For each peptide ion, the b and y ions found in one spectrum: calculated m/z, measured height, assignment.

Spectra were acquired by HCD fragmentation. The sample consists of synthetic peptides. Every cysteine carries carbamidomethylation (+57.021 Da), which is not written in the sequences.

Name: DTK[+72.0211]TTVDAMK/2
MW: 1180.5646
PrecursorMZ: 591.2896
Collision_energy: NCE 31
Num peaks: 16
147.113 37 y1
217.082 21 b2
278.153 15 y2
282.147 1 y5++
349.190 32 y3
417.198 27 b3
464.217 28 y4
483.252 18 y8++
518.237 5 b9++
518.246 5 b4
533.776 5 y9++
563.286 19 y5
664.333 56 y6
718.362 1 b6
765.381 100 y7
965.497 33 y8

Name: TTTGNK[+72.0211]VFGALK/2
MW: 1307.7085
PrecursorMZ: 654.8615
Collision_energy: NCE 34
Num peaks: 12
147.113 100 y1
203.103 24 b2
260.197 30 y2
331.234 11 y3
388.255 36 y4
535.324 54 y5
553.814 9 y10++
634.392 56 y6
834.508 24 y7
948.551 14 y8
1005.573 50 y9
1106.620 38 y10

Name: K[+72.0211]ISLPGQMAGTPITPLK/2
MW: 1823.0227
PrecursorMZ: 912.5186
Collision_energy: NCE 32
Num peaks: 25
147.113 39 y1
260.197 3 y2
314.207 67 b2
357.250 34 y3
401.239 100 b3
458.297 15 y4
464.252 1 b8++
499.771 3 b9++
514.324 11 b4
571.381 1 y5
655.860 16 y13++
668.434 38 y6
712.403 7 y14++
769.482 4 y7
812.461 4 y16++
826.503 12 y8
897.540 15 y9
998.534 4 b9
1028.581 23 y10
1156.603 4 b11
1213.661 7 y12
1310.714 77 y13
1423.798 10 y14
1467.788 1 b14
1510.830 10 y15

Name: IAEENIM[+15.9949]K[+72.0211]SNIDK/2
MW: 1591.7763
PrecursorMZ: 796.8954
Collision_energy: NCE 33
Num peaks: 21
147.113 21 y1
185.128 74 b2
262.140 52 y2
314.171 32 b3
375.224 14 y3
443.214 12 b4
462.229 5 y7++
489.267 30 y4
518.771 8 y8++
557.257 18 b5
575.792 3 y9++
576.299 67 y5
670.341 11 b6
776.415 63 y6
817.376 3 b7
923.450 100 y7
1036.534 34 y8
1150.577 42 y9
1279.620 27 y10
1408.662 20 y11
1479.700 11 y12

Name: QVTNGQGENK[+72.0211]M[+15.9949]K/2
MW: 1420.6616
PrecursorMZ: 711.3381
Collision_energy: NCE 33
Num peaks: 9
147.113 28 y1
294.148 100 y2
494.264 13 y3
608.307 9 y4
814.369 14 b8
928.412 34 b9
1093.494 5 y9
1128.528 6 b10
1275.563 4 b11

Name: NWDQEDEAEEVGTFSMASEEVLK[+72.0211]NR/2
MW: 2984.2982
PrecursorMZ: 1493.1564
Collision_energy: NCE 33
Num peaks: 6
175.119 97 y1
289.162 98 y2
301.130 87 b2
602.362 100 y4
1117.585 75 y9
1640.795 67 y14

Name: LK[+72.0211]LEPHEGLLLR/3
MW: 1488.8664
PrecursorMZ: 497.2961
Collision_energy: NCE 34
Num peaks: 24
175.119 23 y1
288.203 7 y2
314.207 51 b2
395.727 2 b6++
401.287 9 y3
419.251 72 y7++
427.292 9 b3
467.777 100 y8++
488.759 2 b8++
514.371 5 y4
532.298 5 y9++
556.334 5 b4
571.393 64 y5
588.840 7 y10++
653.387 2 b5
688.898 19 y11++
700.435 86 y6
837.494 25 y7
934.547 81 y8
976.510 2 b8
1063.589 15 y9
1089.594 2 b9
1176.674 4 y10
1202.678 2 b10

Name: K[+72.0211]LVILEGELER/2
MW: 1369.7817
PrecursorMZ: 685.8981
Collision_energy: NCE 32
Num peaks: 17
175.119 26 y1
304.162 5 y2
314.207 68 b2
413.276 94 b3
417.246 7 y3
423.222 1 y7++
526.360 8 b4
546.288 2 y4
603.310 32 y5
639.444 1 b5
732.352 42 y6
768.487 1 b6
825.508 1 b7
845.436 60 y7
958.520 76 y8
1057.589 100 y9
1170.673 13 y10

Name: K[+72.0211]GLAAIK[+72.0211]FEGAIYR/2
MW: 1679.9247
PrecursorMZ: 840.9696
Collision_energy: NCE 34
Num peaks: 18
175.119 100 y1
258.145 58 b2
338.182 14 y2
371.229 94 b3
442.266 18 b4
451.266 6 y3
513.303 14 b5
528.280 3 y8++
579.325 38 y5
580.322 5 b10++
708.367 15 y6
855.436 54 y7
1055.552 88 y8
1168.636 64 y9
1239.673 70 y10
1310.710 47 y11
1423.794 12 y12
1480.816 14 y13

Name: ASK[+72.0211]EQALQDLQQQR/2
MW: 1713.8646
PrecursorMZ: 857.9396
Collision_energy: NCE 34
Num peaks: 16
175.119 90 y1
303.178 19 y2
359.193 20 b3
431.236 28 y3
488.235 15 b4
559.295 34 y4
616.294 9 b5
672.379 60 y5
687.331 18 b6
787.406 74 y6
800.415 7 b7
915.464 95 y7
1028.548 100 y8
1099.585 93 y9
1227.644 64 y10
1356.687 51 y11

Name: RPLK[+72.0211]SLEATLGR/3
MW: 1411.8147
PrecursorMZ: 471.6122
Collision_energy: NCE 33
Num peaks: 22
175.119 23 y1
223.640 3 y4++
232.140 32 y2
254.161 17 b2
284.184 12 b4++
327.700 17 b5++
345.224 30 y3
367.245 29 b3
384.242 5 b6++
446.272 52 y4
448.764 4 b7++
484.282 2 b8++
517.309 100 y5
567.361 29 b4
646.352 98 y6
654.393 77 b5
759.436 11 y7
767.477 31 b6
846.468 15 y8
896.520 22 b7
967.557 4 b8
1068.605 1 b9

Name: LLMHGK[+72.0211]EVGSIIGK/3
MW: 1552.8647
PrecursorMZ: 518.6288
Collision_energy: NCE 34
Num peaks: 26
147.113 19 y1
204.134 88 y2
227.175 20 b2
259.171 1 y5++
317.218 65 y3
376.710 5 b6++
430.302 16 y4
441.231 10 b7++
495.275 9 b4
517.334 16 y5
552.296 5 b5
574.356 100 y6
598.835 42 y11++
664.356 28 y12++
673.424 28 y7
720.898 20 y13++
752.412 32 b6
802.467 16 y8
881.455 56 b7
980.523 4 b8
1002.583 5 y9
1037.545 4 b9
1059.604 38 y10
1124.577 14 b10
1196.663 5 y11
1237.661 5 b11